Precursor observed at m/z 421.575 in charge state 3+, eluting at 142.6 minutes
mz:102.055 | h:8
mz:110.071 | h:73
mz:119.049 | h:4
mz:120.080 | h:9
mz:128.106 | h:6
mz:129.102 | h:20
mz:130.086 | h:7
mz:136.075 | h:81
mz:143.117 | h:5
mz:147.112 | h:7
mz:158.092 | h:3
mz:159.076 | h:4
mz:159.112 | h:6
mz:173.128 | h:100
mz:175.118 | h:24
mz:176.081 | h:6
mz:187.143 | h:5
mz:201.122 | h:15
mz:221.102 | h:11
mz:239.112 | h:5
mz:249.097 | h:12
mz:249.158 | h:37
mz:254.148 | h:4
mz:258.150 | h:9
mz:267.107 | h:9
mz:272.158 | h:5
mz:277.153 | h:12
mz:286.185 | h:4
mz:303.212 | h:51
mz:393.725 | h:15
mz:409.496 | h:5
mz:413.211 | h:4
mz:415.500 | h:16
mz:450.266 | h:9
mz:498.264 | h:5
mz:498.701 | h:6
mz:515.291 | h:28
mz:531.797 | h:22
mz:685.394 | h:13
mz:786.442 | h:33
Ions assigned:
173.128	a2
136.075	imm(Y)
303.212	y2
249.158	internal LY-CO
786.442	y7
515.291	y4
175.118	y1
531.797	y9++
201.122	b2
393.725	y7++
685.394	y6
277.153	internal LY
450.266	y8++
258.150	y4++
498.264	y4-NH3
272.158	internal ITG
254.148	internal ITG-H2O
286.185	y2-NH3
159.076	internal TG
158.092	y1-NH3
Sequence: SLYITGIPDKR
Est. probability: 99%
Modifications: none | Formula: C57H95N15O17 | Calculated monoisotopic mass: 1261.7030 Da | Bond coverage: 7 of 10 | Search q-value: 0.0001 | From protein: Galectin (Bma-lec-3, A0A4E9FEV9) | Residues: 167-177 | Neutral mass: 1261.703 Da | Order taken from the database: S1-L2, G6-I7, P8-D9

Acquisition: Taxonomy: Brugia malayi. Sample details: material: whole worms; time: adult male; treatment: PNGase F deglycosylation in 18O water; extract: total tryptic peptides (no enrichment). Proteolytic enzyme: trypsin. The data come from Q Exactive.